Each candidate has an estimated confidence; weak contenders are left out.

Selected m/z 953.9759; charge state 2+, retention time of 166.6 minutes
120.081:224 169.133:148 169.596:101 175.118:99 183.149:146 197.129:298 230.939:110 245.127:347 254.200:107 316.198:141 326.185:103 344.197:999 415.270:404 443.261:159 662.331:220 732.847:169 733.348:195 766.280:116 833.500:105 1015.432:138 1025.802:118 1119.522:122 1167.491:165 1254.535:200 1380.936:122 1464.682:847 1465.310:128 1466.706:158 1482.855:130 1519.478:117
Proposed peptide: VPFVPISGFEGDNMIER
ID confidence: 0.90
Competing matches: none
Modifications: none | Molecular formula: C86H131N21O26S | Precursor error: +4.1 ppm | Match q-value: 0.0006 | Species: Physcomitrium patens | Observed mass: 1905.937 Da
Explained peaks: 344.197 b3, 1464.682 y13, 415.270 a4, 245.127 internal PF, 197.129 b2, 120.081 imm. F, 662.331 y5, 1254.535 y11, 733.348 y13²⁺ iso1, 732.847 y13²⁺, 1167.491 y10, 443.261 b4, 169.133 a2, 316.198 a3, 326.185 b3-H2O, 175.118 y1

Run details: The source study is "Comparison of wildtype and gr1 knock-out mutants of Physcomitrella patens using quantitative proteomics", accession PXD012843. This one is from Physcomitrium patens. Conditions of this sample: material: protonema; treatment: low light; mixed genotypes: wild type background (plastid roGFP2 sensor line) and gr1 knockout. Protein cleavage by trypsin. Spectra from Q Exactive, fragmentation method HCD.